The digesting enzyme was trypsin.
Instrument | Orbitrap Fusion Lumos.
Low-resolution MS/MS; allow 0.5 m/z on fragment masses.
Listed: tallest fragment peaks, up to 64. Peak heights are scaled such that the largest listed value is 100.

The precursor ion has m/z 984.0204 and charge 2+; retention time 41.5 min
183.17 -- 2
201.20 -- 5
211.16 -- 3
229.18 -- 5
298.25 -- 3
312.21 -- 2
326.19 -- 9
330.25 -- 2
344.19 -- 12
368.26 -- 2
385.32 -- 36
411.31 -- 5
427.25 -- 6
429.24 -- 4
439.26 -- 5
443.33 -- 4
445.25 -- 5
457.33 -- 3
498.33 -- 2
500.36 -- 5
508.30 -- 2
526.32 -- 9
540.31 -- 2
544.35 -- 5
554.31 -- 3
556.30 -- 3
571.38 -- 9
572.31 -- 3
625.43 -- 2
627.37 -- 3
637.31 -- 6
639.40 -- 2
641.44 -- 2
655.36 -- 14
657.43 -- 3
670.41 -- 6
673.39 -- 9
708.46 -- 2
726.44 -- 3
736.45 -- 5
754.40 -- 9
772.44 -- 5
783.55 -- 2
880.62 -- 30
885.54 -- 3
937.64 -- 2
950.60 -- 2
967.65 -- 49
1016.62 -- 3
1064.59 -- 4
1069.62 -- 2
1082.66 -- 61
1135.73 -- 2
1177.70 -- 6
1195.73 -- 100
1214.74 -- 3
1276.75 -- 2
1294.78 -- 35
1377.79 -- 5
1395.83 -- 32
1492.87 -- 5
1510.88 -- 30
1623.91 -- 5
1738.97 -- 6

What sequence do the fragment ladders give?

Given a precursor m/z of 984.0204 and a charge of 2+, the neutral mass equals 1966.026 Da.

We read the y series from the C-terminus, starting from water plus a proton (19.018):
y? 385.32: +366.30 = an unassigned stretch
y? 500.36: +115.04 = D
y? 571.38: +71.02 = A
y? 670.41: +99.03 = V
y? 783.55: +113.14 = L/I
y? 880.62: +97.07 = P
y? 967.65: +87.03 = S
y? 1082.66: +115.01 = D
y? 1195.73: +113.07 = L/I
y? 1294.78: +99.05 = V
y? 1395.83: +101.05 = T
y? 1510.88: +115.05 = D
y? 1623.91: +113.03 = L/I
y? 1738.97: +115.06 = D
Whole peptide (MH+) minus the last y ion: 228.06 = a gap (could be D + L/I, or E + V, or M + P, or N + N, in either order)

Series: b; read from: N-terminus; start: a proton (1.007):
b2 229.18: +228.17 = a gap (could be D + L/I, or E + V, or M + P, or N + N, in either order)
b3 344.19: +115.01 = D
b4 457.33: +113.14 = L/I
b5 572.31: +114.98 = D
b6 673.39: +101.08 = T
b7 772.44: +99.05 = V
b8 885.54: +113.10 = L/I

Reading, N- to C-terminus: [228.17 Da]DLDTVLDSPLVAD[366.30 Da] (unresolved stretches are given as masses). L = Leu or Ile.

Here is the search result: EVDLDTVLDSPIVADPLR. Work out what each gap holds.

228.17 = EV (calculated 228.111)
366.30 = PLR (calculated 366.238)
Calculated mass 1966.026 Da; observed 1966.026 Da.

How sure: confident
Peak identities: a2 at 201.20, b2-H2O at 211.16, b2 at 229.18, b3-H2O at 326.19, b3 at 344.19, y3-NH3 at 368.26, y3 at 385.32, a4 at 429.24, b4-H2O at 439.26, b4 at 457.33, y4 at 500.36, a5 at 544.35, y5 at 571.38, b5 at 572.31, b6-H2O at 655.36, y6 at 670.41, b6 at 673.39, b7-H2O at 754.40, b7 at 772.44, y7 at 783.55, y8 at 880.62, b8 at 885.54, y9-NH3 at 950.60, y9 at 967.65, y10-H2O at 1064.59, b10-H2O at 1069.62, y10 at 1082.66, y11-H2O at 1177.70, y11 at 1195.73, y12-H2O at 1276.75, y12 at 1294.78, y13-H2O at 1377.79, y13 at 1395.83, y14-H2O at 1492.87, y14 at 1510.88, y15 at 1623.91, y16 at 1738.97